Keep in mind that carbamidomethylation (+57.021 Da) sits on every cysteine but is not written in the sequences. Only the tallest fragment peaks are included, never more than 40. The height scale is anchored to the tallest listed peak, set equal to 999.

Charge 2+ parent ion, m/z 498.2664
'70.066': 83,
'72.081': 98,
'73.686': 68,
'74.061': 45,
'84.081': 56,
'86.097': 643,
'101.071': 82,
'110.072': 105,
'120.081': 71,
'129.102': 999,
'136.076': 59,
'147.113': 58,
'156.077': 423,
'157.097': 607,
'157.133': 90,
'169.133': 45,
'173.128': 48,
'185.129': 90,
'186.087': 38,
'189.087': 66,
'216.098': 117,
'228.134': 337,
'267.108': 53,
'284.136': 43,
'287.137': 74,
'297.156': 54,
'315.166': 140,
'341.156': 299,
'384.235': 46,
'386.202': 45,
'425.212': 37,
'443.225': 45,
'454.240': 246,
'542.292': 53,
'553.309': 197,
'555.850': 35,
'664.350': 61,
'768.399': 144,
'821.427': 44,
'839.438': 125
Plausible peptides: {"[Carbamyl]-IASQVLGQH": "90%"}
Precursor error: -1.4 ppm
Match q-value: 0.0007
Species: Nematostella vectensis
Order not fixed by the main ion series: none
What each peak is:
72.081,immonium V
86.097,immonium L/I
101.071,immonium Q
110.072,immonium H
129.102,a1
156.077,y1
157.097,b1
186.087,GQ internal
216.098,SQ internal
228.134,b2
267.108,y2-NH3
284.136,y2
287.137,ASQ internal
297.156,b3-H2O
315.166,b3
341.156,y3
386.202,ASQV internal
425.212,b4-H2O
443.225,b4
454.240,y4
542.292,b5
553.309,y5
768.399,y7
821.427,y8-H2O
839.438,y8

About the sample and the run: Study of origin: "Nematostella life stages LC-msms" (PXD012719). Species sampled: Nematostella vectensis. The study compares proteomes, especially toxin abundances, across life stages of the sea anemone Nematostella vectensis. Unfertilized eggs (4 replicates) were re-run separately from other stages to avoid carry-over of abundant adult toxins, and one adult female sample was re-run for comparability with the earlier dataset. Eggs dejellied with cysteine; lysis in 8 M urea/ammonium bicarbonate, DTT/iodoacetamide, trypsin digestion, C18 StageTip desalting; nanoUHPLC 180-min gradient on 50 cm PepMap C18, Q Exactive Plus, data-dependent top-15 HCD. Enzyme used for proteolysis: trypsin. Fragment peaks have been charge-reduced to 1+ wherever their charge could be determined.